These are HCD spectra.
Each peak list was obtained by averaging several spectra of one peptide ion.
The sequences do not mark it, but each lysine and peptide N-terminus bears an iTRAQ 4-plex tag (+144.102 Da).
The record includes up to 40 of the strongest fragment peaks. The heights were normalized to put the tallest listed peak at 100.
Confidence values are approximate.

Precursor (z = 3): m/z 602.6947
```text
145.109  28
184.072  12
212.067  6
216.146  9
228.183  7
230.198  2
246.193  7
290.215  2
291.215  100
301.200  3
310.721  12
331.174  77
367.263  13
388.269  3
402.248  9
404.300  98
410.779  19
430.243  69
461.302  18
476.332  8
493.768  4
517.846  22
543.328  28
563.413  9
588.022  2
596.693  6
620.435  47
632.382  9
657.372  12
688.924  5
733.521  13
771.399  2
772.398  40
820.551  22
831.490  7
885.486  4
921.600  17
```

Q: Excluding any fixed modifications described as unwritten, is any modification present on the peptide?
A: No.

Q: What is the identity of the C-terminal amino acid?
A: Lysine, symbol K.

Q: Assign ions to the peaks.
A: y1 +K (291.215), y2 +K (563.413), y3 +G (620.435), y3^2 (310.721), y4 +I (733.521), y4^2 (367.263), y5 +S (820.551), y5^2 (410.779), y6 +T (921.600), y6^2 (461.302), y7^2 +L (517.846), y9^2 +ND (632.382), y10^2 +I (688.924), b1 +A (216.146), b2 +D (331.174), b3 +V (430.243), b4 +I (543.328), b5 +N (657.372), b6 +D (772.398), b7 +L (885.486), a3 (402.248), precursor-H2O^3 (596.693), whole tag (145.109)

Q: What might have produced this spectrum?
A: ADVINDLTSIGKK, probability 0.99

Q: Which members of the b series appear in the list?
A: b1, b2, b3, b4, b5, b6 and b7.

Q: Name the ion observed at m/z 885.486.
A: m/z 885.486 is b7: the first 7 residues (ADVINDL), charge 1+.

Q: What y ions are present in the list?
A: y1, y2, y3, y4, y5, y6, y7, y9 and y10.